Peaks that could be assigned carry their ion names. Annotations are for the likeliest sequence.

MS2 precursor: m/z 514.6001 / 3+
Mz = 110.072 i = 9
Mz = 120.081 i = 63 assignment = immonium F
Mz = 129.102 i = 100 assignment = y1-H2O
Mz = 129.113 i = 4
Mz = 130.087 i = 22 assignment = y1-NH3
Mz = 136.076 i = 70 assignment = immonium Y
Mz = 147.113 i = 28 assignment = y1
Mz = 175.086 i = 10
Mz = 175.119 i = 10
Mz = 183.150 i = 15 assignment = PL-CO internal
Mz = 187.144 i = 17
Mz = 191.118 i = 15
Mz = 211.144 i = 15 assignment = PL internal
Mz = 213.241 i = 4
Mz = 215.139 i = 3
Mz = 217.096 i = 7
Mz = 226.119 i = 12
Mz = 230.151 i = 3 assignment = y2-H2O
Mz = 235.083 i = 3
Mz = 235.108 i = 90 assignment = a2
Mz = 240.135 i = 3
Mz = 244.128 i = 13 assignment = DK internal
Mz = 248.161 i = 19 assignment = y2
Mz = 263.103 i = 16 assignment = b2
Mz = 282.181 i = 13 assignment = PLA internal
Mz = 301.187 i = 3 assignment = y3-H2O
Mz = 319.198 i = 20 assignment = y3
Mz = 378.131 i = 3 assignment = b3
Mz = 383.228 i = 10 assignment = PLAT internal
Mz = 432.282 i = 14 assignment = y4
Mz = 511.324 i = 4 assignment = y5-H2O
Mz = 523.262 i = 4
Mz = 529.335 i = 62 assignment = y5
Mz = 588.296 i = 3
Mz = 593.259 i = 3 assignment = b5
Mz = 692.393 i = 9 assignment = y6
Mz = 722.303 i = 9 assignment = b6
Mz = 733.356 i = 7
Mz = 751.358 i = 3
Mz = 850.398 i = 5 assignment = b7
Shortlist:
- DFDKSEKYPLATK: 99%
Mods: none | Molecular formula: C70H108N16O23 | Precursor error: +0.7 ppm | Share of listed intensity explained: 84% | Cleavages seen: 10 of 12 | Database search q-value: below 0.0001 | Residues whose order the peaks leave open: D1-F2, K4-S5

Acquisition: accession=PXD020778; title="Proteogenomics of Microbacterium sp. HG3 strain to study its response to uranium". The sample is from Microbacterium sp. Sample details: strain: HG3. Proteolysis was carried out with trypsin. For these measurements the instrument was Q Exactive HF.